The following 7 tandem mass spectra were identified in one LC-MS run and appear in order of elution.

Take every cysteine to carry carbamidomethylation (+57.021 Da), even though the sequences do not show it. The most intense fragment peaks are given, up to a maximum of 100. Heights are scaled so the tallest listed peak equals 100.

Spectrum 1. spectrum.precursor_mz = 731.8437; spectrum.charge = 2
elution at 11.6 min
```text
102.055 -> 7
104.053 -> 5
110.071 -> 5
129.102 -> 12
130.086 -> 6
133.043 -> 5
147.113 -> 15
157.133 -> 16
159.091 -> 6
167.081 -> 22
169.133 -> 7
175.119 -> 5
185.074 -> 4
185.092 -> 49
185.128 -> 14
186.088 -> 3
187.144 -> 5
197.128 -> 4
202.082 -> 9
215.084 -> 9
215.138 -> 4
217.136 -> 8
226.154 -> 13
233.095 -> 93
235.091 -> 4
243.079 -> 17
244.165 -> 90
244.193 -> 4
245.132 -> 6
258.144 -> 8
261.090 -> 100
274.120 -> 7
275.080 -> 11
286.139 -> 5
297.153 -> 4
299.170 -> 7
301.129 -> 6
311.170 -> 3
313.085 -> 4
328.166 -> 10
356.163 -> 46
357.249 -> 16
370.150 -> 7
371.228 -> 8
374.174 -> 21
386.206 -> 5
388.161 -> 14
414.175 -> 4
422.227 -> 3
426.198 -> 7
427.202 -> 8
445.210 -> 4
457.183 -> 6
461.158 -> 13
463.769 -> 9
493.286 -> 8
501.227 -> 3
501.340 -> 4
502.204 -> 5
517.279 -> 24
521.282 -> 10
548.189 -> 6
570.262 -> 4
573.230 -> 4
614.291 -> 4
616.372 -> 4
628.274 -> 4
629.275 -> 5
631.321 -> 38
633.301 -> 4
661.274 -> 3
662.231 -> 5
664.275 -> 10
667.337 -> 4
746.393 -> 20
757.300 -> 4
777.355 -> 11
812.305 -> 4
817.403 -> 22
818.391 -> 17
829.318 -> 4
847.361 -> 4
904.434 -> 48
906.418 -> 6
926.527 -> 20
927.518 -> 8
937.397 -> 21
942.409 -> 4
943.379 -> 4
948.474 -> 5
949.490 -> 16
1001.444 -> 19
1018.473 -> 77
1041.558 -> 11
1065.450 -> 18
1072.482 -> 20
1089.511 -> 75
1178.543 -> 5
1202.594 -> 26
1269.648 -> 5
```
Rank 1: EMLANSWNCLPK (99%)
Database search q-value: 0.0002 | Observed mass: 1461.673 Da | Residues the ladder does not order: E1-M2
Marked peaks: 102.055 a1; 104.053 imm M; 129.102 y1-H2O; 130.086 y1-NH3; 133.043 imm C(cam); 147.113 y1; 157.133 internal-LA-CO; 159.091 imm W; 185.128 internal-LA; 186.088 internal-AN; 202.082 internal-NS; 217.136 internal-ML-CO; 226.154 y2-H2O; 233.095 a2; 243.079 b2-H2O; 244.165 y2; 245.132 internal-ML; 261.090 b2; 274.120 internal-SW; 275.080 internal-NC; 299.170 internal-LAN; 301.129 internal-WN; 356.163 b3-H2O; 357.249 y3; 370.150 internal-NSW-H2O; 374.174 b3; 386.206 internal-LANS; 388.161 internal-NSW; 427.202 b4-H2O; 445.210 b4; 461.158 internal-WNC; 501.227 y8-NH3++; 502.204 internal-NSWN; 517.279 y4; 548.189 internal-SWNC; 614.291 y5-NH3; 628.274 b6-H2O; 631.321 y5; 817.403 y6; 904.434 y7; 1001.444 y8-NH3; 1018.473 y8; 1072.482 y9-NH3; 1089.511 y9; 1202.594 y10

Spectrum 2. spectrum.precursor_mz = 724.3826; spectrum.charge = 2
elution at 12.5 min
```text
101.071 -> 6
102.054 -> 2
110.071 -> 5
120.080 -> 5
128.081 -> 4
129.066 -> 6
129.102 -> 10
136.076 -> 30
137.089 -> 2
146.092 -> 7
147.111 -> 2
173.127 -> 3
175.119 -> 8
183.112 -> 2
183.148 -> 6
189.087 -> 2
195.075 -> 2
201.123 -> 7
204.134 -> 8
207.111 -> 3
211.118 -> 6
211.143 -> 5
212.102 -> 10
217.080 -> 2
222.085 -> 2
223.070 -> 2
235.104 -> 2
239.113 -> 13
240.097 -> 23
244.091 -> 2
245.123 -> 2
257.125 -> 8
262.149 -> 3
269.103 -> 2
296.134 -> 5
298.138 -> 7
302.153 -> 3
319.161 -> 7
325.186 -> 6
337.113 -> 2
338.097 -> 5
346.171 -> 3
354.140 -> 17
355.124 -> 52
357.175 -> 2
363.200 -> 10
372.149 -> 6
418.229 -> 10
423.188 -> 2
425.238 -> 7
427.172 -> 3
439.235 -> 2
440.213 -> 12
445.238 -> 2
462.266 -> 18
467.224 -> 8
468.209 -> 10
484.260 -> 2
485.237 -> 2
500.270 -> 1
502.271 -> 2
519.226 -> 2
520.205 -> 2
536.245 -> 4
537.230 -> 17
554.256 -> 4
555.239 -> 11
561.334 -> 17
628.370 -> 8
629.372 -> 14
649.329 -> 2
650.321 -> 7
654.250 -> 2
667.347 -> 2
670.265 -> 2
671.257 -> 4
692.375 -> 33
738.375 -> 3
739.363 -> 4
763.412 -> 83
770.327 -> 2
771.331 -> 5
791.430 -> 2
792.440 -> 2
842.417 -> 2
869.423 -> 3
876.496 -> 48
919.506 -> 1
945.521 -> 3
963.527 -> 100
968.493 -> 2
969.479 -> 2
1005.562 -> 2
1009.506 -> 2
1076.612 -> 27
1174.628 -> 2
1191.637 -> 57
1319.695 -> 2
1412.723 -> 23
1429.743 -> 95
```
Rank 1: QQDLSIAMVVTSR (99%)
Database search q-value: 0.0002 | Observed mass: 1446.751 Da | Residues the ladder does not order: none
Marked peaks: 101.071 a1; 173.127 internal-LS-CO; 175.119 y1; 183.112 internal-LS-H2O; 189.087 internal-TS; 201.123 internal-LS; 239.113 b2-H2O; 240.097 b2-NH3; 244.091 internal-QD; 245.123 y2-NH3; 257.125 b2; 262.149 y2; 302.153 internal-AMV; 346.171 y3-NH3; 354.140 b3-H2O; 355.124 b3-NH3; 357.175 internal-QDL; 363.200 y3; 372.149 b3; 445.238 y4-NH3; 462.266 y4; 467.224 b4-H2O; 468.209 b4-NH3; 485.237 b4; 554.256 b5-H2O; 555.239 b5-NH3; 561.334 y5; 692.375 y6; 738.375 b7-H2O; 739.363 b7-NH3; 763.412 y7; 869.423 b8-H2O; 876.496 y8; 945.521 y9-H2O; 963.527 y9; 968.493 b9-H2O; 1076.612 y10; 1191.637 y11; 1319.695 y12

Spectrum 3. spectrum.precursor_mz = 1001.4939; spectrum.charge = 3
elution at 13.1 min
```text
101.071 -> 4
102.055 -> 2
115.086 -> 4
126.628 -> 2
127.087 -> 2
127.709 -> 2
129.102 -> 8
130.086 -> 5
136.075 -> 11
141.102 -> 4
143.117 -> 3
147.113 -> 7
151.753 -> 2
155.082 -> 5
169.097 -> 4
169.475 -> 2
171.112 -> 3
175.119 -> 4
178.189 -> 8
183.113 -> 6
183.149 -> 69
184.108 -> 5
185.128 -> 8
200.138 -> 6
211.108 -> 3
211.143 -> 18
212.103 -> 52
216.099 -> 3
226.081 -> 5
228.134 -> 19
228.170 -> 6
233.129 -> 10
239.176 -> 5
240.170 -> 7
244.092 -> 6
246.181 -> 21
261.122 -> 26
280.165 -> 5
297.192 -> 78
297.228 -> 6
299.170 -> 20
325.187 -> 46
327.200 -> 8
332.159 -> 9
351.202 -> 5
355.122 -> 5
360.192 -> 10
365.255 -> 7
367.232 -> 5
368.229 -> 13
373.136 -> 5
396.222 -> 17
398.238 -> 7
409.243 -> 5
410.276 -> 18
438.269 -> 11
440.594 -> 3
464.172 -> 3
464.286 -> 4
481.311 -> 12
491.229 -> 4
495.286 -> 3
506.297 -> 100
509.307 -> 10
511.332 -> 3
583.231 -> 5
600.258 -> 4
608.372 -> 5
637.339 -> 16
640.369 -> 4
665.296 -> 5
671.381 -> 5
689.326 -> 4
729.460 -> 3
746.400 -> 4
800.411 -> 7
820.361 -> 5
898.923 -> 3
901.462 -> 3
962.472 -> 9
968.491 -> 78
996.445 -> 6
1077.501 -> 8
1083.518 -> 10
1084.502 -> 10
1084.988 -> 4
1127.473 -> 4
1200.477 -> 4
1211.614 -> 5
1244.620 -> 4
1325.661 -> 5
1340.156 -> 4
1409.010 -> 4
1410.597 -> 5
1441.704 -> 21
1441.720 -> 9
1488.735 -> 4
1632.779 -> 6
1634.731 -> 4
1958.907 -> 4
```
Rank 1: GGPIIAVQVENEYGSYNKDPAYMPYVK (99%)
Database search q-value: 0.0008 | Observed mass: 3001.460 Da | Residues the ladder does not order: G1-P3, Q8-V9, E10-Y13, G14-S15, P20-A21
Marked peaks: 101.071 imm Q; 102.055 imm E; 129.102 y1-H2O; 130.086 y1-NH3; 136.075 imm Y; 147.113 y1; 184.108 a3; 212.103 b3; 228.170 y2-H2O; 246.181 y2; 297.192 a4; 299.170 internal-AVQ; 325.187 b4; 327.200 internal-VQV; 332.159 internal-PAY; 355.122 internal-ENE-H2O; 360.192 internal-PYV; 373.136 internal-ENE; 398.238 internal-AVQV; 409.243 y3; 410.276 a5; 438.269 b5; 481.311 a6; 491.229 internal-MPYV; 506.297 y4; 509.307 b6; 608.372 b7; 637.339 y5; 800.411 y6; 968.491 y8; 1083.518 y9; 1084.502 y18++; 1211.614 y10; 1325.661 y11; 1488.735 y12; 1632.779 y14

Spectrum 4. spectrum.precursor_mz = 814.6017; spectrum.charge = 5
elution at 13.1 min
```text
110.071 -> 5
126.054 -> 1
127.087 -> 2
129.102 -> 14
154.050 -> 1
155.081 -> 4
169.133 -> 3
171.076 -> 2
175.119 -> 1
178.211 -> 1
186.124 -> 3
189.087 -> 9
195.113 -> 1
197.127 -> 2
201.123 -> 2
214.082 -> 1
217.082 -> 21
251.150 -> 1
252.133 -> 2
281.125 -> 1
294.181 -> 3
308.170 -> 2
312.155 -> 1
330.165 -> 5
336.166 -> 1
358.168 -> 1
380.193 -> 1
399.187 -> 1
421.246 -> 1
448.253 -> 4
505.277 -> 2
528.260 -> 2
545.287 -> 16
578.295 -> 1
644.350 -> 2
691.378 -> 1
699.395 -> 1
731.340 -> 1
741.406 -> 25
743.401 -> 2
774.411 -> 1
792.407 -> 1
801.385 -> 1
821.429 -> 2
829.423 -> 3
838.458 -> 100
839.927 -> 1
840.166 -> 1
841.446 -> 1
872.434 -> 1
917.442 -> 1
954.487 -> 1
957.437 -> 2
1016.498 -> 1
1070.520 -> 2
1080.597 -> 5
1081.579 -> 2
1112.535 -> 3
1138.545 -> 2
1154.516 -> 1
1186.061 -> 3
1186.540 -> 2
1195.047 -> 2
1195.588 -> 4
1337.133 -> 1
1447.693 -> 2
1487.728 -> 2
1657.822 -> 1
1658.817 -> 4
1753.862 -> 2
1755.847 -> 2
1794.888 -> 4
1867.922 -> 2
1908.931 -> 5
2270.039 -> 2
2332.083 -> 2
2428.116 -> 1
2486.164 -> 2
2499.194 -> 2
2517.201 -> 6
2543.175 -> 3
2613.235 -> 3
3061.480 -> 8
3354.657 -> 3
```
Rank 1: SELSSGPGPPVPTHLELTCSDLHGIYEDGGKPPVPCLR (90%)
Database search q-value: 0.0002 | Observed mass: 4067.972 Da | Residues the ladder does not order: S1-E2, S4-G8, P9-V11, P12-L15, E16-L17, T18-D21, G24-I25, Y26-D28, G29-K31, P35-L37
Marked peaks: 110.071 imm H; 127.087 internal-GP-CO; 155.081 internal-GP; 169.133 internal-PV-CO; 175.119 y1; 186.124 internal-GK; 189.087 a2; 195.113 internal-PP; 197.127 internal-PV; 201.123 internal-LS; 217.082 b2; 251.150 internal-HL; 252.133 internal-PGP; 294.181 internal-PPV; 308.170 internal-LHG; 312.155 b3-H2O; 330.165 b3; 336.166 internal-PTH; 380.193 internal-HLE; 399.187 b4-H2O; 448.253 internal-PGPPV; 528.260 y4-NH3; 545.287 y4; 578.295 internal-PTHLE; 644.350 y5; 691.378 internal-PTHLEL; 741.406 y6; 821.429 y7-NH3; 829.423 y15++; 838.458 y7; 954.487 y17++; 1080.597 y10; 1186.061 y21++; 1487.728 y13; 1657.822 y15; 1794.888 y16; 2613.235 y23; 3061.480 y27; 3354.657 y30

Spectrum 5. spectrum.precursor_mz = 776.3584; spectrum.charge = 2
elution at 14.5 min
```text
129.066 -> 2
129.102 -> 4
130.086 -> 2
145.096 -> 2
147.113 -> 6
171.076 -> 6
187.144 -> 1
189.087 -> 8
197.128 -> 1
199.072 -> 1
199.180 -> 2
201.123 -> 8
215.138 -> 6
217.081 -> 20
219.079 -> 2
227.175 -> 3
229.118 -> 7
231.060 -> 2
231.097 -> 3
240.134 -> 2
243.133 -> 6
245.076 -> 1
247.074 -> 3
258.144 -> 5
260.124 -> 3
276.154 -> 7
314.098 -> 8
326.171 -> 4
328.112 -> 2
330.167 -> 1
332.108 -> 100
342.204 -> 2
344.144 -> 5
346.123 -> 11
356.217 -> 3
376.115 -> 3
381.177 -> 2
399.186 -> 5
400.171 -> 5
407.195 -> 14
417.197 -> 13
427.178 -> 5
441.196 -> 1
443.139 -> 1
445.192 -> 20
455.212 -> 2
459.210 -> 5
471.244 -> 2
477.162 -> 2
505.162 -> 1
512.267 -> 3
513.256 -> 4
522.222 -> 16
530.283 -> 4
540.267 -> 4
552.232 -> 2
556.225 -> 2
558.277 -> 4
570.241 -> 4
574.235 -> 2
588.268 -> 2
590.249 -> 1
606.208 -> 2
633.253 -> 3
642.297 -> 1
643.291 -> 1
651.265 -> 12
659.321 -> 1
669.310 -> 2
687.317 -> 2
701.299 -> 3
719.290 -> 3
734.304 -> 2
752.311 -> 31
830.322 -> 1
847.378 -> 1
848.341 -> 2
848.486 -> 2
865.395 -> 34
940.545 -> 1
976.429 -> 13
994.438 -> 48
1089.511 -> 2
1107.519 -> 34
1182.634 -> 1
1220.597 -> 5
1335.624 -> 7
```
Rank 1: TDDLLELTEDMEK (99%)
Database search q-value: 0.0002 | Observed mass: 1550.702 Da | Residues the ladder does not order: T1-D2
Marked peaks: 129.102 y1-H2O; 130.086 y1-NH3; 147.113 y1; 187.144 internal-LT-CO; 189.087 a2; 197.128 internal-LT-H2O; 199.072 b2-H2O; 199.180 internal-LL-CO; 201.123 internal-DL-CO; 215.138 internal-LT; 217.081 b2; 219.079 internal-DM-CO; 227.175 internal-LL; 229.118 internal-DL; 231.060 internal-DD; 231.097 internal-TE; 243.133 internal-LE; 245.076 internal-ED; 247.074 internal-DM; 258.144 y2-H2O; 276.154 y2; 314.098 b3-H2O; 328.112 internal-TED-H2O; 332.108 b3; 342.204 internal-DLL; 344.144 internal-DDL; 346.123 internal-TED; 356.217 internal-LLE; 376.115 internal-EDM; 407.195 y3; 417.197 a4; 427.178 b4-H2O; 445.192 b4; 459.210 internal-LTED; 471.244 internal-DLLE; 477.162 internal-TEDM; 505.162 internal-EDME; 522.222 y4; 530.283 a5; 540.267 b5-H2O; 558.277 b5; 633.253 y5-H2O; 651.265 y5; 659.321 y11-H2O++; 669.310 b6-H2O; 687.317 b6; 734.304 y6-H2O; 752.311 y6; 847.378 y7-H2O; 865.395 y7; 976.429 y8-H2O; 994.438 y8; 1089.511 y9-H2O; 1107.519 y9; 1220.597 y10; 1335.624 y11

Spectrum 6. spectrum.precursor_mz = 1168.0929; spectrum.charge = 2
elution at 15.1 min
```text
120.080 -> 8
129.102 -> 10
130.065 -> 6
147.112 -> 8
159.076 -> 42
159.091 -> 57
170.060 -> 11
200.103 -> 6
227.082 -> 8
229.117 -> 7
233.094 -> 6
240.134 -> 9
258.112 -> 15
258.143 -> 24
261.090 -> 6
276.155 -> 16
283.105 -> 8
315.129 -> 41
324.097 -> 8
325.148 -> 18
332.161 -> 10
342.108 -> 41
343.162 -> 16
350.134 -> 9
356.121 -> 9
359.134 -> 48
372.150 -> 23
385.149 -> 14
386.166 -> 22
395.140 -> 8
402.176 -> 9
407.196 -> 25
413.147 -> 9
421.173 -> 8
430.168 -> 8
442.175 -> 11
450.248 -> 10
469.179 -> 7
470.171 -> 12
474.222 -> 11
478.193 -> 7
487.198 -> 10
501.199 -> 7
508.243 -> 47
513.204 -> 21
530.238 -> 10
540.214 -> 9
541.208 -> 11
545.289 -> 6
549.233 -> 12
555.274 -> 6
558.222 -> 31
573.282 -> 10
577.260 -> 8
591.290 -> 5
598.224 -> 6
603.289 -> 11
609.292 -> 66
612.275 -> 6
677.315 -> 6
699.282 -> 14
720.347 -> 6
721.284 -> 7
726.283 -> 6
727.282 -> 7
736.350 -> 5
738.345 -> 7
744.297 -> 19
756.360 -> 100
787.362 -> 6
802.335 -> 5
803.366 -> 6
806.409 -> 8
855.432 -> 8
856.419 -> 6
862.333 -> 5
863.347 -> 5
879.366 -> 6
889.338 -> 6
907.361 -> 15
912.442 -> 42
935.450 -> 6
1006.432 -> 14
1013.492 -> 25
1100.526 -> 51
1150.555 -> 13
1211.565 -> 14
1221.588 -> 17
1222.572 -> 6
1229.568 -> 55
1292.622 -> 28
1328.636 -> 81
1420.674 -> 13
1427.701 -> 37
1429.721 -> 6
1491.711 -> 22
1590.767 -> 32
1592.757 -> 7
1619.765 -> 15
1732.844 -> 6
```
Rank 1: EVNLFLQAQAASQENLEQFR (90%)
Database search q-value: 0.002 | Observed mass: 2334.171 Da | Residues the ladder does not order: E1-V2, L4-F5, S12-Q13, N15-E17, Q18-R20
Marked peaks: 120.080 imm F; 229.117 b2; 325.148 b3-H2O; 343.162 b3; 450.248 y3; 806.409 y6; 935.450 y7; 1150.555 y9; 1221.588 y10; 1292.622 y11; 1420.674 y12; 1491.711 y13; 1619.765 y14; 1732.844 y15

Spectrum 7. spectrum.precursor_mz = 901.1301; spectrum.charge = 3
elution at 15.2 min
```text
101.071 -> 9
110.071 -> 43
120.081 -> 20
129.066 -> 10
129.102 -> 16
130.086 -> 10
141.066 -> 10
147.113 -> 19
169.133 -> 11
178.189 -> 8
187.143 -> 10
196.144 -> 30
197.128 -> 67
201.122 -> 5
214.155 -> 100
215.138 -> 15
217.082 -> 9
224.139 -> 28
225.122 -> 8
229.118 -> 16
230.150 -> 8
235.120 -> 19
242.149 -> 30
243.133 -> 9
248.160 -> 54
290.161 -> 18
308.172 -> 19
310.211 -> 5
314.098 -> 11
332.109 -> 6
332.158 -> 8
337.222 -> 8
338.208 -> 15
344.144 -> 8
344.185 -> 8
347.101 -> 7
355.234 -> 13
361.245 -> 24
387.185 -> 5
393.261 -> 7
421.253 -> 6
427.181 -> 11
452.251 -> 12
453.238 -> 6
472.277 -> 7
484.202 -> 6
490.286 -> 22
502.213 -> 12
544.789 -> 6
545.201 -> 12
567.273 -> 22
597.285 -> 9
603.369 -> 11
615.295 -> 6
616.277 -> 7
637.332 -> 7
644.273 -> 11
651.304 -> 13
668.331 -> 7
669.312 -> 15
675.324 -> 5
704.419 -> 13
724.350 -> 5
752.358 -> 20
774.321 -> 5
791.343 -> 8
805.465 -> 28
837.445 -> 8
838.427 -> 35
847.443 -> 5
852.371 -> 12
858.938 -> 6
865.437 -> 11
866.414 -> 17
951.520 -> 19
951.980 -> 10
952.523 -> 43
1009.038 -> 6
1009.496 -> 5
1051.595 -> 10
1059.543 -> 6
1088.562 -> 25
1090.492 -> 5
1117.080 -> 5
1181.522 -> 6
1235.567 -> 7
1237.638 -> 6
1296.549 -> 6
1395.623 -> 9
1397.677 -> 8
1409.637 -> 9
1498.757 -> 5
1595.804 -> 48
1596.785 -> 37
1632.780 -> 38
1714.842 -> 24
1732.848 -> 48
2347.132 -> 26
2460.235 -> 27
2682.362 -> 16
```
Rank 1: QLLDDTIGIHPTCGEVFTTLEITK (99%)
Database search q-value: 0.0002 | Observed mass: 2700.368 Da | Residues the ladder does not order: Q1-L2, D4-I7, G8-I9, C13-E15
Marked peaks: 101.071 a1; 110.071 imm H; 120.081 imm F; 129.102 y1-H2O; 130.086 y1-NH3; 147.113 y1; 187.143 internal-TI-CO; 197.128 internal-TI-H2O; 201.122 internal-LD-CO; 214.155 a2; 215.138 internal-TI; 217.082 internal-DT; 224.139 b2-H2O; 225.122 b2-NH3; 229.118 internal-LD; 230.150 y2-H2O; 235.120 internal-HP; 242.149 b2; 243.133 internal-LE; 248.160 y2; 308.172 internal-GIH; 314.098 internal-DDT-H2O; 332.109 internal-DDT; 337.222 b3-H2O; 338.208 b3-NH3; 344.144 internal-LDD; 347.101 internal-CGE; 355.234 b3; 361.245 y3; 387.185 internal-DTIG; 421.253 internal-IGIH; 452.251 b4-H2O; 453.238 b4-NH3; 472.277 y4-H2O; 490.286 y4; 544.789 b10-H2O++; 545.201 internal-PTCGE; 567.273 b5-H2O; 603.369 y5; 644.273 internal-PTCGEV; 668.331 b6-H2O; 669.312 b6-NH3; 704.419 y6; 724.350 b13-NH3++; 752.358 b14-H2O++; 805.465 y7; 838.427 b8-H2O; 866.414 b16-H2O++; 951.520 b9-H2O; 951.980 y17++; 952.523 y8; 1051.595 y9; 1088.562 b10-H2O; 1397.677 y12; 1498.757 y13; 1595.804 y14; 1632.780 b15-H2O; 1714.842 y15-H2O; 1732.848 y15; 2347.132 y21; 2460.235 y22

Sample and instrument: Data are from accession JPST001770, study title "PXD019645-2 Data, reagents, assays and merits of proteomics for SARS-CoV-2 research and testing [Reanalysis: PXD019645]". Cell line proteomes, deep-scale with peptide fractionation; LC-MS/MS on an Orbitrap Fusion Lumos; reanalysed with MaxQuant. The digesting enzyme was trypsin. Note that the instrument was Orbitrap Fusion Lumos.